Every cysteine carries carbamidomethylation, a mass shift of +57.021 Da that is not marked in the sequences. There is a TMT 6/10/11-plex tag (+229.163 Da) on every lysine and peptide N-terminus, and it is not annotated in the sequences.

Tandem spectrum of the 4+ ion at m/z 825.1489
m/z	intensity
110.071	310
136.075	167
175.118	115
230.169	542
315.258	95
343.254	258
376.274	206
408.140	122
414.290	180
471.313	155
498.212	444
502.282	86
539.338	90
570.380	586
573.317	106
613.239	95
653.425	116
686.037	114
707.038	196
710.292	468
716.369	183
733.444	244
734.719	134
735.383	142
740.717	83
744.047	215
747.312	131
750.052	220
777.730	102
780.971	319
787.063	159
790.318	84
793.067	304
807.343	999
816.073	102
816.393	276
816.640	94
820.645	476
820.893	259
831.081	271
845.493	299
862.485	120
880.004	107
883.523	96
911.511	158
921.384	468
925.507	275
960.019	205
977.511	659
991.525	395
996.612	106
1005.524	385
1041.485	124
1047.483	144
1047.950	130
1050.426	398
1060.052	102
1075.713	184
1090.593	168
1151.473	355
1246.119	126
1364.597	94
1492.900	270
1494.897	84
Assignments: y(1) +R = 175.118 | y(3) +CY = 498.212 | y(4) +D = 613.239 | y(5) +P = 710.292 | y(6) +P = 807.343 | y(7) +N = 921.384 | y(8) +E = 1050.426 | y(9) +T = 1151.473 | y(14)(2+) = 1047.950 | y(19)(2+) = 1364.597 | b(1) +I = 343.254 | b(2) +A = 414.290 | b(3) +G = 471.313 | b(4) +V = 570.380 | b(5) +Y = 733.444 | b(6) +E = 862.485 | b(7) +D = 977.511 | b(8) +L = 1090.593 | b(10)(2+) +LK = 780.971 | b(11)(2+) +E = 845.493 | b(12)(2+) +C = 925.507 | b(13)(2+) +C = 1005.524 | b(14)(3+) +H = 716.369 | b(15)(3+) +T = 750.052 | b(16)(3+) +E = 793.067 | b(17)(2+) +N = 1246.119 | b(17)(3+) = 831.081 | y(6)-NH3 = 790.318 | a(1) = 315.258 | precursor-H2O(4+) = 820.645 | precursor-NH3(4+) = 820.893 | YED internal = 408.140 | H immonium = 110.071 | Y immonium = 136.075 | cleaved tag = 230.169
Best match: IAGVYEDLLKECCHTENPPDCYR, probability 0.99
Mods: only the fixed ones; Formula: C136[13C]8H223N35[15N]2O45S3; Matched intensity: 71%; Cleavages seen: 21 of 22; From protein: Albumin domain-containing protein (AFM, A0ABI7XFI2); Species: Felis catus; Measured neutral mass: 3296.566 Da; Order not fixed by the main ion series: C21-Y22

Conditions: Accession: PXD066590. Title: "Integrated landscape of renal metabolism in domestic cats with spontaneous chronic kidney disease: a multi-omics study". Sample organism: Felis catus. Sample conditions: material: kidney medulla. For digestion, trypsin was used. Spectra were acquired on Orbitrap Fusion Lumos.